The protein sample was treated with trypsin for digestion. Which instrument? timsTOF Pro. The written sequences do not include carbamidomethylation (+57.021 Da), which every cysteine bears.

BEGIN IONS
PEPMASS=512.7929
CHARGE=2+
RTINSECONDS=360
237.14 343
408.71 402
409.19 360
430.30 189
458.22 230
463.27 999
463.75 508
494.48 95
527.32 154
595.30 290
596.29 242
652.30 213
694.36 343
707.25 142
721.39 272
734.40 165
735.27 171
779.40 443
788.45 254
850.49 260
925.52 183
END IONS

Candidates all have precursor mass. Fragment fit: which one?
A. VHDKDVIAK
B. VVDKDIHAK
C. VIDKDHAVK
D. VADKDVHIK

It is A, VHDKDVIAK. Totals of matched b and y ions: 6 for A, 2 for B, 3 for C and 2 for D.

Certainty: almost certain, 99%
Annotated peaks: y8^2 (463.27) | b2 (237.14) | b6 (694.36) | b5 (595.30) | y7 (788.45) | internal DKDV (458.22) | y4 (430.30) | y8 (925.52) | y5-H2O (527.32)